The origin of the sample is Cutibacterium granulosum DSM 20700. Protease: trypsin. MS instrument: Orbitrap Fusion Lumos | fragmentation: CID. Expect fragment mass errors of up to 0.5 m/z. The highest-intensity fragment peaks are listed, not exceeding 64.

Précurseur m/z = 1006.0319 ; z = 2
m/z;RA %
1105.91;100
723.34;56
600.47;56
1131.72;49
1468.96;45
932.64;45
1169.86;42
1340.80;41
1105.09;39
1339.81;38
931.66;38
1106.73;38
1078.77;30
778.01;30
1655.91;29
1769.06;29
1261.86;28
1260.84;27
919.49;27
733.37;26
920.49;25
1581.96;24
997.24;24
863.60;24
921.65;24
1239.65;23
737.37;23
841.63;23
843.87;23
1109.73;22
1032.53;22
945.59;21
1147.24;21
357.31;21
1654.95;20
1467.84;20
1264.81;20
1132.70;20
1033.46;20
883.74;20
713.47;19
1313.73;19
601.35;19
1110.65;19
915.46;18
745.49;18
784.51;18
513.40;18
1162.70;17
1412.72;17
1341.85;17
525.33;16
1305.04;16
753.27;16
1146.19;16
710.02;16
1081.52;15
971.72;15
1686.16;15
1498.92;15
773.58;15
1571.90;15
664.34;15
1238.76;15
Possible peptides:
* TNTILQ[Deamidated]TC[Carbamidomethyl]FFAISGVLPK (highly likely)
Modifications: deamidation on Q6 and carbamidomethylation on C8
Molecular formula: C92H147N21O27S
Calculated mass: 2010.0496 Da
Intensity explained: 28%
Bond coverage: 11 of 17
Peak identities: 357.31 y3, 513.40 y5, 600.47 y6, 713.47 y7, 784.51 y8, 931.66 y9, 1078.77 y10, 1238.76 y11, 1339.81 y12, 1468.96 y13, 1581.96 y14, 773.58 b7, 1498.92 b13, 1654.95 b15, 525.33 b5-H2O, 915.46 b8-H2O, 745.49 a7, 997.24 p-H2O^2, 601.35 y6 M+1